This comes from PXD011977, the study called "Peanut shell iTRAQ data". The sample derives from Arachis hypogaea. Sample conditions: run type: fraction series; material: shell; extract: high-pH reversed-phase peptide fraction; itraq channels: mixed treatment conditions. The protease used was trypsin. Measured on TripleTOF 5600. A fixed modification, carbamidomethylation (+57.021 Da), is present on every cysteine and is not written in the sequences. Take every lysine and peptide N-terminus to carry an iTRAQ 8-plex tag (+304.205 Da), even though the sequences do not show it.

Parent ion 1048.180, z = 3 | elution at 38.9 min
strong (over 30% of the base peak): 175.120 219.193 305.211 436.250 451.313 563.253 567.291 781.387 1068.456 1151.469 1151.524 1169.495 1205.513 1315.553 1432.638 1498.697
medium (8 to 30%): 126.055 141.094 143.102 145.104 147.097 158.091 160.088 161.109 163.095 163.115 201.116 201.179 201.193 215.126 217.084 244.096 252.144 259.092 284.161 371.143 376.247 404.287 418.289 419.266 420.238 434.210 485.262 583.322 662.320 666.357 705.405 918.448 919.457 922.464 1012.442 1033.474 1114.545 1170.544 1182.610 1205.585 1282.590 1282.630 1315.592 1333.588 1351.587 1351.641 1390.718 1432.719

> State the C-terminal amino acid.
Arginine [R].

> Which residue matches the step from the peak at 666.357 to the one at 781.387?
The gap comes to 115.030. The residue that fits is aspartate (D), residue mass 115.027.

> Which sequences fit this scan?
MMVDDDGTLSEIVVQGDDQQVEQMR
Certainty: confident
Other contenders: none close

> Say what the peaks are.
mz,ion
158.09,y1-NH3
175.12,y1
305.21,tag ion
434.21,y3
436.25,b1
563.25,y4
567.29,b2
662.32,y5
666.36,b3
781.39,b4
918.45,y7
919.46,y7 M+1
1033.47,y8
1068.46,b7
1151.52,b8-H2O
1169.50,b8
1205.51,y10
1282.59,b9
1315.55,y11-H2O
1333.59,y11
1351.64,b10-H2O
1432.64,y12
1498.70,b11

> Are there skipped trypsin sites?
None were missed.